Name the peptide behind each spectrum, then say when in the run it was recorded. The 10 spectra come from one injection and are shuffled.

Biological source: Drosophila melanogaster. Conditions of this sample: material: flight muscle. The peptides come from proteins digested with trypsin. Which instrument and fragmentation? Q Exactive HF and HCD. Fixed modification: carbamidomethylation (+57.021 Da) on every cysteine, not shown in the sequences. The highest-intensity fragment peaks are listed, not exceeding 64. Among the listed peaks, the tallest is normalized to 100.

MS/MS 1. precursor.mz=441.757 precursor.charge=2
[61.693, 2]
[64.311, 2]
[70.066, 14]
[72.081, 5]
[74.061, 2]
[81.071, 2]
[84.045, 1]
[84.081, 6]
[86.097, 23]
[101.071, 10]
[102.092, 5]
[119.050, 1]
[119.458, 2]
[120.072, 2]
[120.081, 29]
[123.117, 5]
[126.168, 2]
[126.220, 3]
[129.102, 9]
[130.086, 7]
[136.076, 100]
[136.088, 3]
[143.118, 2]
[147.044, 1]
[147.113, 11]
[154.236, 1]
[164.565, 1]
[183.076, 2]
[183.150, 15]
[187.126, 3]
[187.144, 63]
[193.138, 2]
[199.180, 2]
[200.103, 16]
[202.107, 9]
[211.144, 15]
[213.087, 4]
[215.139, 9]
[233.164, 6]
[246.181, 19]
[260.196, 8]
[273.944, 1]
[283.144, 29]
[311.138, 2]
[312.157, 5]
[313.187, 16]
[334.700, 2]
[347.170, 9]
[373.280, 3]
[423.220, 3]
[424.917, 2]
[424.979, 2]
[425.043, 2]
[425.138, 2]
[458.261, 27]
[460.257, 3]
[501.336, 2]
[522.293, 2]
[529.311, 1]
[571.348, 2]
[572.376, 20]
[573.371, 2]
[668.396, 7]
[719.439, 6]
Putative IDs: {"YFAQIIK": 0.99}
Explained peaks: immonium Q-NH3 = 84.05, immonium K-NH3 = 84.08, immonium L/I = 86.10, immonium Q = 101.07, immonium F = 120.08, y1-H2O = 129.10, y1-NH3 = 130.09, immonium Y = 136.08, y1 = 147.11, AQ internal = 200.10, y2 = 260.20, a2 = 283.14, b2 = 311.14, AQI internal = 313.19, FAQ internal = 347.17, y3 = 373.28, FAQI internal = 460.26, y4 = 501.34, y5 = 572.38, y6 = 719.44
Retention time: 49.9 min

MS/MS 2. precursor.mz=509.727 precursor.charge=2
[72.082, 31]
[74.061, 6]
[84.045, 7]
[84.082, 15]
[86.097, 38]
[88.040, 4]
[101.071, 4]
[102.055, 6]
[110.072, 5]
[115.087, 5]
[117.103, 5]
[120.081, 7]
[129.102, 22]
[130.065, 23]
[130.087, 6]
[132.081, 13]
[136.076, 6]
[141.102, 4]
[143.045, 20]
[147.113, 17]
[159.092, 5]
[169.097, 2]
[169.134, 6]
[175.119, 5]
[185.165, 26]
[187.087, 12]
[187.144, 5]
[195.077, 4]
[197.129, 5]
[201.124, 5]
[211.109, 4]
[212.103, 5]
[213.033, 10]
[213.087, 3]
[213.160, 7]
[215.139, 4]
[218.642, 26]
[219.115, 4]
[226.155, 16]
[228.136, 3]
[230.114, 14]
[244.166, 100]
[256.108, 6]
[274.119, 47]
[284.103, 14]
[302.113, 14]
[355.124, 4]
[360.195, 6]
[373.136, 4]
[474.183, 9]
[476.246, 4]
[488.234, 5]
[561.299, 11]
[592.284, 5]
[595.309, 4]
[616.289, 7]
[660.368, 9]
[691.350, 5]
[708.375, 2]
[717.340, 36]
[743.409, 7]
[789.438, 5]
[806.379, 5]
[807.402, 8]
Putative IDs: {"DWTQEDPK": 0.99}
Explained peaks: immonium T = 74.06, immonium E-H2O = 84.05, immonium K-NH3 = 84.08, a1 = 88.04, immonium Q = 101.07, immonium E = 102.06, y1-H2O = 129.10, y1-NH3 = 130.09, y1 = 147.11, immonium W = 159.09, y2-H2O = 226.16, y2 = 244.17, a2 = 274.12, b2-H2O = 284.10, b2 = 302.11, QED-H2O internal = 355.12, QED internal = 373.14, TQED internal = 474.18, y4 = 488.23, y5 = 616.29, y6 = 717.34
Retention time: 37.8 min

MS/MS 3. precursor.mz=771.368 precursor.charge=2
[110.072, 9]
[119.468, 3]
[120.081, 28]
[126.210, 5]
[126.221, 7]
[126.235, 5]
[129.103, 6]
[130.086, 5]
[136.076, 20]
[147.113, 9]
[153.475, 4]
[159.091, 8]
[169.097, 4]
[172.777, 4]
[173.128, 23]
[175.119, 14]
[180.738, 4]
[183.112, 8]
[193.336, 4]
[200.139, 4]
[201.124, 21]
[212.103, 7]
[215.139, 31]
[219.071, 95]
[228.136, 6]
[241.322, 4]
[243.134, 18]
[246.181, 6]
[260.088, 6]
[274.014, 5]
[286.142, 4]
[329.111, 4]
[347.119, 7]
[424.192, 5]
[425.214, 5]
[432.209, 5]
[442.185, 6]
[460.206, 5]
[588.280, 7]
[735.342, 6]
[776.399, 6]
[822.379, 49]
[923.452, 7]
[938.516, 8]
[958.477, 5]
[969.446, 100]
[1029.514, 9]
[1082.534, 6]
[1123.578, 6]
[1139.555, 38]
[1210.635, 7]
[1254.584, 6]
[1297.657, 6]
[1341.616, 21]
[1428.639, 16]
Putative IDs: {"ISSDGIFSFYSYR": 0.99}
Explained peaks: immonium F = 120.08, immonium Y = 136.08, a2 = 173.13, y1 = 175.12, b2-H2O = 183.11, b2 = 201.12, SDG internal = 260.09, DGI internal = 286.14, SSDG internal = 347.12, y3 = 425.21, a5 = 432.21, b5 = 460.21, y4 = 588.28, y5 = 735.34, y6 = 822.38, y7 = 969.45, y8 = 1082.53, y9 = 1139.56, y10 = 1254.58, y11 = 1341.62, y12 = 1428.64
Retention time: 68.5 min

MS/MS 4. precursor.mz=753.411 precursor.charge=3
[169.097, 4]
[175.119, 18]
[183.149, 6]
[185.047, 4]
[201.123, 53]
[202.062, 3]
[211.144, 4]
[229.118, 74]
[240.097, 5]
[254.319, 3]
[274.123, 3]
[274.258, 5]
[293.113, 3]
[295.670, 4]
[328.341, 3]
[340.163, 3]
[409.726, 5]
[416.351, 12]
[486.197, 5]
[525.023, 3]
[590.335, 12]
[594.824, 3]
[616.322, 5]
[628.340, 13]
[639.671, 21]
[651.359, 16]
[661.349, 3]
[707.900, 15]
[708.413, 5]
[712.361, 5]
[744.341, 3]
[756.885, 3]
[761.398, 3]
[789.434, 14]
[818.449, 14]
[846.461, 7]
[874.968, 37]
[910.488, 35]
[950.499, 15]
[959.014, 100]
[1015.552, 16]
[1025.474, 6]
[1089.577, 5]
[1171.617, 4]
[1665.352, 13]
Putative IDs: {"VELPAGNYILVGVDIDTTGRR": 0.99}
Explained peaks: PA internal = 169.10, y1 = 175.12, LP-CO internal = 183.15, a2 = 201.12, LP internal = 211.14, b2 = 229.12, y5^2 = 295.67, PAGN internal = 340.16, y7^2 = 409.73, y5 = 590.34, y11^2 = 594.82, y12^2 = 651.36, y13^2 = 707.90, y14^2 = 789.43, y7 = 818.45, y15^2 = 846.46, y16^2 = 874.97, y17^2 = 910.49, y18-NH3^2 = 950.50, y18^2 = 959.01, y19^2 = 1015.55, y10 = 1089.58, y11-NH3 = 1171.62
Retention time: 68.0 min

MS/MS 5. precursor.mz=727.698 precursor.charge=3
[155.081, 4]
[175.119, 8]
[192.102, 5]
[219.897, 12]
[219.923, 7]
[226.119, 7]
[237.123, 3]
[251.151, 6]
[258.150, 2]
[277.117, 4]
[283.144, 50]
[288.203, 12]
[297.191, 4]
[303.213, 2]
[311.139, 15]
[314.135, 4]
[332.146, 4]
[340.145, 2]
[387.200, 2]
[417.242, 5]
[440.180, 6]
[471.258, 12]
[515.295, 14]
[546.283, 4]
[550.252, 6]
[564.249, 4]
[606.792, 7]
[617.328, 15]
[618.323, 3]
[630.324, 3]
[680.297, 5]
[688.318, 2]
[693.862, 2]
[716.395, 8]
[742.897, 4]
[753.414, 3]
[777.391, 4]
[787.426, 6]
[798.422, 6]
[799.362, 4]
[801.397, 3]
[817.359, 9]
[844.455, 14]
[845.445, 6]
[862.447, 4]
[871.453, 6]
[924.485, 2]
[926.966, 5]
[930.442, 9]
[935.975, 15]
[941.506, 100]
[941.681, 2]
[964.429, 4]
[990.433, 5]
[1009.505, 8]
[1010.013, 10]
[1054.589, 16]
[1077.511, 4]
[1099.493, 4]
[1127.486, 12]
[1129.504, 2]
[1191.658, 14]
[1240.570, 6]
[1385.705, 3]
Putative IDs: {"YFEEQVGHHLPGAVAEELR": 0.99}
Explained peaks: PG internal = 155.08, y1 = 175.12, PGA internal = 226.12, HL internal = 251.15, FE internal = 277.12, a2 = 283.14, y2 = 288.20, b2 = 311.14, GHH internal = 332.15, y3 = 417.24, b3 = 440.18, y9^2 = 471.26, y4 = 546.28, b9^2 = 564.25, y5 = 617.33, y6 = 716.40, y14^2 = 742.90, y7 = 787.43, y15-NH3^2 = 798.42, y8 = 844.46, y16-H2O^2 = 862.45, y16^2 = 871.45, y9-NH3 = 924.49, y17-H2O^2 = 926.97, y17^2 = 935.98, y9 = 941.51, b8 = 990.43, y18^2 = 1009.51, y18^2 iso1 = 1010.01, y10 = 1054.59, a9 = 1099.49, b9 = 1127.49, y11 = 1191.66, b10 = 1240.57, y13 = 1385.71
Retention time: 55.7 min

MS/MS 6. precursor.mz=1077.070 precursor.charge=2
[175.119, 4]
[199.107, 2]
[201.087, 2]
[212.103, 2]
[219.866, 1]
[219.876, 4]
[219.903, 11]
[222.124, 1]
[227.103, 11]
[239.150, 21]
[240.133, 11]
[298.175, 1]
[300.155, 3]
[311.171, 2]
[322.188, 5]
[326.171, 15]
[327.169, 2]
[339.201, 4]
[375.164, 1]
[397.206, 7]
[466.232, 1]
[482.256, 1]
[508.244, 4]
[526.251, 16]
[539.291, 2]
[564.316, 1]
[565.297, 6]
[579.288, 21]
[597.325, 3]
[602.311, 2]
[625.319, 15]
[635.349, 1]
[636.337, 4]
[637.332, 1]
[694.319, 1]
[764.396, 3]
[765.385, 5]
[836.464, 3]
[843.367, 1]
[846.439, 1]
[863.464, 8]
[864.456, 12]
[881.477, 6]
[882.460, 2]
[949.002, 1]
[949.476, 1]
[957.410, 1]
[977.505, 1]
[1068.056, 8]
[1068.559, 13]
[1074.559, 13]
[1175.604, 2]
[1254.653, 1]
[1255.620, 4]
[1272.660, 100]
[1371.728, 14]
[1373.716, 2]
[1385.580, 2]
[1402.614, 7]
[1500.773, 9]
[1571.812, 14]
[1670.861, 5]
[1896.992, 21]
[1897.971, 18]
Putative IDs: {"QKPEVAEVPTPGILDAGEFR": 0.99}
Explained peaks: y1 = 175.12, PT internal = 199.11, AE internal = 201.09, PE internal = 227.10, b2-H2O = 239.15, b2-NH3 = 240.13, VPT internal = 298.18, EVA internal = 300.16, y2 = 322.19, PEV internal = 326.17, PEVA internal = 397.21, b4-NH3 = 466.23, y4 = 508.24, PEVAE internal = 526.25, b5-H2O = 564.32, b5-NH3 = 565.30, y5 = 579.29, PEVAEV internal = 625.32, b6-H2O = 635.35, b6-NH3 = 636.34, y6 = 694.32, b7-H2O = 764.40, b7-NH3 = 765.39, b8-H2O = 863.46, b8-NH3 = 864.46, b8 = 881.48, y18^2 = 949.00, y9 = 977.51, p-H2O^2 = 1068.06, p-NH3^2 = 1068.56, y10 = 1074.56, y11 = 1175.60, y12-H2O = 1254.65, y12-NH3 = 1255.62, y12 = 1272.66, y13 = 1371.73, y14 = 1500.77, y15 = 1571.81, y16 = 1670.86, y18 = 1896.99
Retention time: 61.2 min

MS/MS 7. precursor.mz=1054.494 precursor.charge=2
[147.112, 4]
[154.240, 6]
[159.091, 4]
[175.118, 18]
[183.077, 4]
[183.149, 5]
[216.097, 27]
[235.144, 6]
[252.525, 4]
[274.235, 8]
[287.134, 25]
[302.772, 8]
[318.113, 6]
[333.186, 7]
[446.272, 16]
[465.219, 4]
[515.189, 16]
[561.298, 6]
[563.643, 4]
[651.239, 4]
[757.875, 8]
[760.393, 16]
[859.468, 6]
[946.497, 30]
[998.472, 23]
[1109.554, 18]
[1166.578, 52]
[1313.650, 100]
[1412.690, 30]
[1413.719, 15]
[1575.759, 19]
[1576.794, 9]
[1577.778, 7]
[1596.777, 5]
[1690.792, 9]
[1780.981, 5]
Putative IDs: {"SQAMDYVFGYSVAQDISAR": 0.99}
Explained peaks: y1 = 175.12, b2 = 216.10, b3 = 287.13, AMD internal = 318.11, y3 = 333.19, y4 = 446.27, b5-H2O = 515.19, y5 = 561.30, y7 = 760.39, y8 = 859.47, y9 = 946.50, y10 = 1109.55, y11 = 1166.58, y12 = 1313.65, y13 = 1412.69, y14 = 1575.76, y15 = 1690.79
Retention time: 69.5 min

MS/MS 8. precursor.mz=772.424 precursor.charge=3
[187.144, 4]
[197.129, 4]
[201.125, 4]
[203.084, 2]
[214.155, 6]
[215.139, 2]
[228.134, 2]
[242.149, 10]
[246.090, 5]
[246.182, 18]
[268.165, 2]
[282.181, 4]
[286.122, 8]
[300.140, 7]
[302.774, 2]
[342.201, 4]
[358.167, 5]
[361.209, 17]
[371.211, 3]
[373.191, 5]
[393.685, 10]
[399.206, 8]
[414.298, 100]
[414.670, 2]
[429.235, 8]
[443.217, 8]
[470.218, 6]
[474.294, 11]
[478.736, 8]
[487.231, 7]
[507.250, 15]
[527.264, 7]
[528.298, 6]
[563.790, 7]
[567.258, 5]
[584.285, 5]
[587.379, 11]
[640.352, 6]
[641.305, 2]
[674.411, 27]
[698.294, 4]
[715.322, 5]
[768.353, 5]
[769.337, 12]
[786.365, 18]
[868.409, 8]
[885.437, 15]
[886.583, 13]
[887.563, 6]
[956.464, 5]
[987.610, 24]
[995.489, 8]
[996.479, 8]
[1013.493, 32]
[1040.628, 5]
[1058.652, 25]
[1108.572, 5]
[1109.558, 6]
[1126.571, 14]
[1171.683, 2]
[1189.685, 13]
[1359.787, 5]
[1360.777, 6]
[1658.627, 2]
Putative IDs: {"QLMNPMAVAGLMATLVSLLDVK": 0.99}
Explained peaks: TL-CO internal = 187.14, TL-H2O internal = 197.13, SL internal = 201.13, MA internal = 203.08, a2 = 214.16, TL internal = 215.14, VAG internal = 228.13, b2 = 242.15, MN internal = 246.09, y2 = 246.18, PMA internal = 300.14, LLD internal = 342.20, y3 = 361.21, b3 = 373.19, PMAV internal = 399.21, SLLD internal = 429.24, y4 = 474.29, b4 = 487.23, PMAVAG internal = 527.26, b5-NH3 = 567.26, b5 = 584.29, y5 = 587.38, y6 = 674.41, b6-NH3 = 698.29, b6 = 715.32, b7-H2O = 768.35, b7-NH3 = 769.34, b7 = 786.37, b8-NH3 = 868.41, b8 = 885.44, b9 = 956.46, y9 = 987.61, b10-H2O = 995.49, b10-NH3 = 996.48, b10 = 1013.49, y10-H2O = 1040.63, y10 = 1058.65, b11-H2O = 1108.57, b11-NH3 = 1109.56, b11 = 1126.57, y11-H2O = 1171.68, y11 = 1189.69, y13 = 1359.79
Retention time: 106.1 min

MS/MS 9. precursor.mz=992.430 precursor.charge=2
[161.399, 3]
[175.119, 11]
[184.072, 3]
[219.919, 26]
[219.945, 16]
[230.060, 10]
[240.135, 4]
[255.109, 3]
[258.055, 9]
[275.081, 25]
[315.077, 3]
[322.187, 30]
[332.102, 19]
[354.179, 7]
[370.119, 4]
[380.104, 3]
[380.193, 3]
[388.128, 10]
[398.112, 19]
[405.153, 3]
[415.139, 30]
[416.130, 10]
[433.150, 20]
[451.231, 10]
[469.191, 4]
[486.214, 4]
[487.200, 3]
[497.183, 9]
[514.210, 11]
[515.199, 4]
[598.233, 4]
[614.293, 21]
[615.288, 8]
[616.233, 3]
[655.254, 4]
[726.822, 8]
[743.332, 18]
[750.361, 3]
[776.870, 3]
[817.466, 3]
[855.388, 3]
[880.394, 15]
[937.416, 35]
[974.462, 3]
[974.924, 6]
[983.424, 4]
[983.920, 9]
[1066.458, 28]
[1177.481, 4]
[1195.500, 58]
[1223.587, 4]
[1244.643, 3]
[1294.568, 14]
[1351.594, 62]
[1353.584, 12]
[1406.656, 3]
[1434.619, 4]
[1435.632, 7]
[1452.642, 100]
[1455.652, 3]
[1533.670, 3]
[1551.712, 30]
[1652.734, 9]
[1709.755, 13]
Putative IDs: {"CNGTVTGVEEGHEYEFR": 0.99}
Explained peaks: y1 = 175.12, b2-NH3 = 258.06, b2 = 275.08, b3-NH3 = 315.08, y2 = 322.19, b3 = 332.10, a4 = 405.15, b4-H2O = 415.14, b4 = 433.15, y3 = 451.23, b5-H2O = 514.21, y4 = 614.29, y12^2 = 726.82, y5 = 743.33, y15^2 = 855.39, y6 = 880.39, y7 = 937.42, p-H2O^2 = 983.42, p-NH3^2 = 983.92, y8 = 1066.46, y9-H2O = 1177.48, y9 = 1195.50, y10 = 1294.57, y11 = 1351.59, y12-H2O = 1434.62, y12 = 1452.64, y13 = 1551.71
Retention time: 46.9 min

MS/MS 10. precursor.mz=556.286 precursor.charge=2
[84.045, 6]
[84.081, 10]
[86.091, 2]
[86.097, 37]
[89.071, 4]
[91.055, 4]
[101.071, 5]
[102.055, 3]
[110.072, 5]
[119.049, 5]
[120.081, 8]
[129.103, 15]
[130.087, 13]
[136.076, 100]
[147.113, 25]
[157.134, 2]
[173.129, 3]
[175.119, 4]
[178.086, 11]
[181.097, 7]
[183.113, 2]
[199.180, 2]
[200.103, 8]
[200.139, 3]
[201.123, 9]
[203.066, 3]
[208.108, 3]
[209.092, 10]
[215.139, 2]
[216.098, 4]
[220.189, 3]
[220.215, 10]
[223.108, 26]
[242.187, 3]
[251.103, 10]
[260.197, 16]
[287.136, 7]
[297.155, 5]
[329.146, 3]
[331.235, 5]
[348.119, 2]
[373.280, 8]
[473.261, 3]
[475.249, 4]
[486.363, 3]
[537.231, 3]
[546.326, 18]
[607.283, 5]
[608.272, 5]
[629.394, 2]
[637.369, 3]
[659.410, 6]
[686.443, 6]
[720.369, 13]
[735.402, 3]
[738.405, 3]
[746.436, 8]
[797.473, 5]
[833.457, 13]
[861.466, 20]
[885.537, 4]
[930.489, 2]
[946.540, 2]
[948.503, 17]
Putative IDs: {"YSDSISQALK": 0.99}
Explained peaks: immonium Q-NH3 = 84.05, immonium K-NH3 = 84.08, immonium L/I = 86.10, immonium Q = 101.07, y1-H2O = 129.10, y1-NH3 = 130.09, immonium Y = 136.08, y1 = 147.11, SI-CO internal = 173.13, SI-H2O internal = 183.11, QA internal = 200.10, SI internal = 201.12, SD internal = 203.07, SQ internal = 216.10, a2 = 223.11, y2-H2O = 242.19, b2 = 251.10, y2 = 260.20, SQA internal = 287.14, y3 = 331.24, b3-H2O = 348.12, y5 = 546.33, y6 = 659.41, y7 = 746.44, y8 = 861.47, y9-H2O = 930.49, y9 = 948.50
Further peaks fit a co-eluting peptide: QPAQEAIILK/2 at m/z 555.83, with b3 = 297.16, y3 = 373.28, y4 = 486.36, y6 = 686.44, y8 = 885.54
Retention time: 45.3 min